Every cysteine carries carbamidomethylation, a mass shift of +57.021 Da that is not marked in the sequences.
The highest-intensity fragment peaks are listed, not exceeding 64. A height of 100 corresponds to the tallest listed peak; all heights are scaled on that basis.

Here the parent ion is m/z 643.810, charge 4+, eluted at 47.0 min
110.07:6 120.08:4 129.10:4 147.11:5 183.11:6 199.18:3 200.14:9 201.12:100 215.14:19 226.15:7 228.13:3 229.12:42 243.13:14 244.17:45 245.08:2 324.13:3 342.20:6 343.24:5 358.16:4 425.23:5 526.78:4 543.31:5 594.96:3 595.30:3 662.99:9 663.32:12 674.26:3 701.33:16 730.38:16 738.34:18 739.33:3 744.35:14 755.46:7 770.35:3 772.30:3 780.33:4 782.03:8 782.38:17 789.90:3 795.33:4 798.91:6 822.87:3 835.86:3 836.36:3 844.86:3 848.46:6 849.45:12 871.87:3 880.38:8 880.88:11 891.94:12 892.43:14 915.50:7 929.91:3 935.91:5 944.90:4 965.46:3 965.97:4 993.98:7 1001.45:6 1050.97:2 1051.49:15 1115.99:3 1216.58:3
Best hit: DLLEDGFGEHPFYHCLVAEVPK
Confidence: confident, 99%
Molecular formula: C118H170N28O35S; Calculated monoisotopic mass: 2571.2104 Da; Matched intensity: 76%; Measured neutral mass: 2571.211 Da
Peaks accounted for: {"201.12": "a2+", "244.17": "y2+", "229.12": "b2+", "215.14": "int(LE-CO)", "782.38": "y20+++ isotope", "701.33": "y18+++", "730.38": "y12++", "1051.49": "y18++", "243.13": "int(LE)", "892.43": "y15++ isotope", "744.35": "y19+++", "663.32": "y17+++ isotope", "891.94": "y15++", "662.99": "y17+++", "782.03": "y20+++", "915.50": "y8+", "993.98": "y17++", "755.46": "y7+", "226.15": "y2-H2O+", "798.91": "y13++", "110.07": "imm H", "342.20": "b3+", "147.11": "y1+", "543.31": "y5+", "343.24": "y3+", "358.16": "int(LED)", "120.08": "imm F", "526.78": "y9++", "129.10": "y1-H2O+", "789.90": "y13-H2O++", "965.46": "y16++", "324.13": "int(GEH)", "1115.99": "y19++", "594.96": "y15+++", "1050.97": "b18++", "245.08": "int(ED)"}

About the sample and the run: Recorded for this sample: run type: standard. Fragmentation mode: HCD. No biological sample was used; the peptides were synthesised.